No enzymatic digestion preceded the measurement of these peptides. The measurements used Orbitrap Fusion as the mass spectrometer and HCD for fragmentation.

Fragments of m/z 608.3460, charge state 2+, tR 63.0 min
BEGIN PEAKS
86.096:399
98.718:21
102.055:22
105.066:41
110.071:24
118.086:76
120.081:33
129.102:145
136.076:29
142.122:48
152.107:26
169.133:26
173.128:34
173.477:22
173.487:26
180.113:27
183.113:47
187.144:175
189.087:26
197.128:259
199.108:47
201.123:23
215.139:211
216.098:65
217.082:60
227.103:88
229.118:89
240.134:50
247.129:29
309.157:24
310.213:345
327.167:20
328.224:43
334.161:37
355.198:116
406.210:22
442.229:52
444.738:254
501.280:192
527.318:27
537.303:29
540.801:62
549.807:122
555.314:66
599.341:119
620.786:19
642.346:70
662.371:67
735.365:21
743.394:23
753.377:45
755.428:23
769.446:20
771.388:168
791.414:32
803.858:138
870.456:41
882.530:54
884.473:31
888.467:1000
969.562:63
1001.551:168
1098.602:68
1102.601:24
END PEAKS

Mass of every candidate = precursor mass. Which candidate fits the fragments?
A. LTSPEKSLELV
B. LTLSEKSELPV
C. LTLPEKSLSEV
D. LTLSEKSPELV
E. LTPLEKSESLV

Result: C, LTLPEKSLSEV. For the b and y ions, the match counts are 8 for A, 10 for B, 17 for C, 10 for D and 10 for E.

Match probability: 99%
Peak labels:
888.467 y8
86.096 imm. L/I
310.213 b3-H2O
197.128 b2-H2O
444.738 y8 2+
215.139 b2
501.280 y9 2+
187.144 a2
1001.551 y9
549.807 b10 2+
599.341 parent-H2O 2+
355.198 internal PEK
229.118 y2-H2O
227.103 internal PE
118.086 y1
642.346 internal PEKSLS
1098.602 b10
662.371 y6
555.314 internal PEKSL
969.562 b9
540.801 b10-H2O 2+
217.082 internal SE
882.530 b8
442.229 internal PEKS
183.113 internal SL-H2O
199.108 internal PE-CO
328.224 b3
870.456 y8-H2O
334.161 y3
173.128 internal SL-CO
791.414 y7
247.129 y2
189.087 internal SE-CO
1102.601 y10
201.123 internal SL
102.055 imm. E
769.446 b7